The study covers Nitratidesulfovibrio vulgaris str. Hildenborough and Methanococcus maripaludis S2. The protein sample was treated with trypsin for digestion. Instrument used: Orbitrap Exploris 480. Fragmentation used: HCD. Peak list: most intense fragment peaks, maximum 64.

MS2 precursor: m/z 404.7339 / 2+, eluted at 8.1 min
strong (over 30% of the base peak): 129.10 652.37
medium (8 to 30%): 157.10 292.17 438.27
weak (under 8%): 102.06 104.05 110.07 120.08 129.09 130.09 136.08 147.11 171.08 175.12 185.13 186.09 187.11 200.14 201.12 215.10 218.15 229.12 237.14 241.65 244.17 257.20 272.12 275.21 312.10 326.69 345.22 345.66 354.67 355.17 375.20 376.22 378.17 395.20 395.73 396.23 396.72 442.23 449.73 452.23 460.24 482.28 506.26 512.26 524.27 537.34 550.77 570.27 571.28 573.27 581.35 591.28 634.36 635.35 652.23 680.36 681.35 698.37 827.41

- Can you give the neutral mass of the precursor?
  It comes to 807.453 Da, via (m/z − 1.00728) × 2.

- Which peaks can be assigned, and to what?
  a2 (129.10) | y1-NH3 (130.09) | immonium Y (136.08) | y1 (147.11) | b2 (157.10) | internal VD-CO (187.11) | internal VD (215.10) | y2-H2O (257.20) | b3 (272.12) | y2 (275.21) | internal YK (292.17) | y5++ (326.69) | y6++ (376.22) | internal DVY (378.17) | precursor-H2O++ (395.73) | y3 (438.27) | internal DVYK (506.26) | y4 (537.34) | y5-H2O (634.36) | y5-NH3 (635.35) | y5 (652.37)

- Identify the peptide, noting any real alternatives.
  * GVDVYKK (firm, 99%)

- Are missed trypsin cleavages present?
  Total missed: 1 (after K6).

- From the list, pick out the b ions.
  b2 and b3.

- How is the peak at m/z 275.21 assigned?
  It is y2 at m/z 275.21: the last 2 residues (KK), charge 1+.

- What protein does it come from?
  Alcohol dehydrogenase, iron-containing (DVU_2405, Q729E6, Nitratidesulfovibrio vulgaris), residues 84 to 90.